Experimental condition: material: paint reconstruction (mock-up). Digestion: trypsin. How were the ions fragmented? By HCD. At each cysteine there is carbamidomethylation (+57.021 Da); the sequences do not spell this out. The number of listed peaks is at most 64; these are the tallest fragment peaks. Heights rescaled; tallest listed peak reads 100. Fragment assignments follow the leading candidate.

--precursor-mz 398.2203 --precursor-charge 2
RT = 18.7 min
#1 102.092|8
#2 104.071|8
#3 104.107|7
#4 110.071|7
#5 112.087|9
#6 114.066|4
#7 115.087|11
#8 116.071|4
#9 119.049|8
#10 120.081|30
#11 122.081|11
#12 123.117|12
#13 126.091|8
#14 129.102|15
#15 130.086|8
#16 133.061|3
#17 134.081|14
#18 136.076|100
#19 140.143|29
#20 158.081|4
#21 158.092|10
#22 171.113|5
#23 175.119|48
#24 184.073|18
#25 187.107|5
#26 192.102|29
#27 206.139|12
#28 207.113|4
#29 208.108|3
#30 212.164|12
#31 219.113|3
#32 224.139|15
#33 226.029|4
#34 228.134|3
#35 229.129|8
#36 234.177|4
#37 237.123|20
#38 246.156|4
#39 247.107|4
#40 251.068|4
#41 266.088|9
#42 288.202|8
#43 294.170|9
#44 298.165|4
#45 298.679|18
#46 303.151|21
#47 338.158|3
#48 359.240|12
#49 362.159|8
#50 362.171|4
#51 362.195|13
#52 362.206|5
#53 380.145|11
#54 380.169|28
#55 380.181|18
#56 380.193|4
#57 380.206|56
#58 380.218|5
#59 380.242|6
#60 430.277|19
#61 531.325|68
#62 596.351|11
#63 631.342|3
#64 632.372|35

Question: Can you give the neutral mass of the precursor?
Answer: 794.426 Da, the result of (m/z minus 1.00728) times 2.

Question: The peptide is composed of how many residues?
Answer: 7 residues long.

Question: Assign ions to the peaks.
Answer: 175.119: y1; 246.156: y2; 359.240: y3; 430.277: y4; 531.325: y5; 632.372: y6; 158.092: y1-NH3; 229.129: y2-NH3; 247.107: b2-H2O; 237.123: a2; 112.087: R-NH3 immonium; 136.076: Y immonium

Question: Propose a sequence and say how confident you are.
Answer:
1) YTTALAR, confident

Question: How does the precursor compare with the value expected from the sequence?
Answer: Since the calculated m/z is 398.2216, the error works out to -3.3 ppm.

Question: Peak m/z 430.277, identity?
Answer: Ion: y4. m/z: 430.277. Corresponds to the last 4 residues (ALAR), charge 1+.

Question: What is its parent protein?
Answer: Vitellogenin-2 (VTG2, P02845, Gallus gallus), residues 806 to 812 (not unique: other genes encoding it, 1).